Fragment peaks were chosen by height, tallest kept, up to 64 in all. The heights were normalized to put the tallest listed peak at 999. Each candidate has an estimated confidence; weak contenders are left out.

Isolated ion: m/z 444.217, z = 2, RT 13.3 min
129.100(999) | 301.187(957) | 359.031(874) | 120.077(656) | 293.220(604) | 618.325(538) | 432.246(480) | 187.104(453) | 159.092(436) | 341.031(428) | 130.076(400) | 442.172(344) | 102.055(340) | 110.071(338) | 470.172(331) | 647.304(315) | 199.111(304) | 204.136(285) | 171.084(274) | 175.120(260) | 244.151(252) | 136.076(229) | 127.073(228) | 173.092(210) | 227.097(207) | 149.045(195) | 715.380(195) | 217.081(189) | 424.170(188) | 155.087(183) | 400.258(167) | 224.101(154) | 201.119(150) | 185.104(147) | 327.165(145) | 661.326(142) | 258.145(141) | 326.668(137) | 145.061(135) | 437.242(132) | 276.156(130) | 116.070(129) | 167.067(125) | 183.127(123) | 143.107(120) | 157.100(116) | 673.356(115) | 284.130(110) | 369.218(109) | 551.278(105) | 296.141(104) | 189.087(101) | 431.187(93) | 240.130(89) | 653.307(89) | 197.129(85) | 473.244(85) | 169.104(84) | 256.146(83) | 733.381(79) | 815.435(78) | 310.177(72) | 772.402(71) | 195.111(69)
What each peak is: 102.055 = immonium E | 145.061 = a2 | 159.092 = immonium W | 258.145 = y2-H2O | 276.156 = y2 | 432.246 = y4 | 618.325 = y5 | 715.380 = y6 | 772.402 = y7
Call: DGPWGVEK [90%]
Chemical formula: C40H58N10O13
Theoretical neutral mass: 886.4185 Da
Share of listed intensity explained: 16%
Bond coverage: 5 of 7
Cleavage: one end was not made by the enzyme

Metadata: The proteins were cleaved with trypsin.